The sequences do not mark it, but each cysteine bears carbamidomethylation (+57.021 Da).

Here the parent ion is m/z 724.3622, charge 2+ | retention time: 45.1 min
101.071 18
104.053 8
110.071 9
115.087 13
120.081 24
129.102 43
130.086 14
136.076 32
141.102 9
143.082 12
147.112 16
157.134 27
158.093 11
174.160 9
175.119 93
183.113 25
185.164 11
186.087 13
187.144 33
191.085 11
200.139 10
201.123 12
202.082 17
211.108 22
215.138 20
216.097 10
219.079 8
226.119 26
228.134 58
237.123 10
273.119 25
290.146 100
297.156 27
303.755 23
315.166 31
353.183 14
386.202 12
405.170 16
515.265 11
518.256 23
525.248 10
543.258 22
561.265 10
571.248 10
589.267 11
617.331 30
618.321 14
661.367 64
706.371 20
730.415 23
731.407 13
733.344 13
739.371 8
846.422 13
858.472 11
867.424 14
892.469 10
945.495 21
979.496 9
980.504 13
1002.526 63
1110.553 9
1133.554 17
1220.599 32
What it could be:
- LNSMGSQLVIDDR, 0.99
Modifications: none; Precursor error: -2.6 ppm; Matched intensity: 51%; Bonds covered: 11 of 12; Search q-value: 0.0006; Precursor neutral mass: 1446.710 Da; Residues whose order the peaks leave open: L1-N2
Identified fragments:
ion	m/z
y2	290.146
y1	175.119
y9	1002.526
b2	228.134
y11	1220.599
b3	315.166
y5	617.331
b3-18	297.156
y2-17	273.119
y6	730.415
y4	518.256
b2-17	211.108
y8	945.495
Imm-Q	101.071
y10	1133.554
int. NS	202.082
y3	405.170
int. GSQL	386.202
int. SM-28	191.085
y7	858.472
y1-17	158.093
a2	200.139
int. SQ	216.097
Imm-M	104.053
int. SM	219.079

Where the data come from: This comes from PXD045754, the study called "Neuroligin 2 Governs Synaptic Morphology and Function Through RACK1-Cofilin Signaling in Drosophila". Species of origin: Drosophila melanogaster. Conditions of this sample: extract: affinity pull-down. Digestion: trypsin. How were the spectra acquired? On Q Exactive, using HCD.